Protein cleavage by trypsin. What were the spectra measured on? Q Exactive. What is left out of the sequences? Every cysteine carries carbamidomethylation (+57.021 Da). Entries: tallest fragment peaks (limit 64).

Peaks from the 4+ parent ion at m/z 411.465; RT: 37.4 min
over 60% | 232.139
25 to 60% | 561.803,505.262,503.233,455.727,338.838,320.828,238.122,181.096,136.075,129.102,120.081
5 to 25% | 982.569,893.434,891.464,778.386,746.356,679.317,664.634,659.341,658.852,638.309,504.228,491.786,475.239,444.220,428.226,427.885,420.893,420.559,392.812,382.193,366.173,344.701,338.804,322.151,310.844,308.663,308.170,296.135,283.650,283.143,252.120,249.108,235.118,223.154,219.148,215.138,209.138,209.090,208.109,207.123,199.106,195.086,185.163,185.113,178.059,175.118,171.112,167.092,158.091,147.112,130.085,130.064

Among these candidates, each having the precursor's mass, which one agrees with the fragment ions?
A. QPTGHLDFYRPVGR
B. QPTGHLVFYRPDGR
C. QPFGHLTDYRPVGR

B - QPTGHLVFYRPDGR.

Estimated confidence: 0.99
Assignments: immonium F 120.081, immonium Y 136.075, y1-NH3 158.091, int GH-CO 167.092, int PT-CO 171.112, y1 175.118, int PT-H2O 181.096, int GH 195.086, int PT 199.106, b2-H2O 208.109, b2-NH3 209.090, y2 232.139, b5-H2O++ 252.120, int TGH 296.135, int GHL 308.170, b6-H2O++ 308.663, b4-H2O 366.173, y6++ 382.193, y10+++ 420.559, y10+++ isotope 420.893, y4 444.220, y7++ 455.727, b5-H2O 503.233, y8++ 505.262, y9++ 561.803, y6-NH3 746.356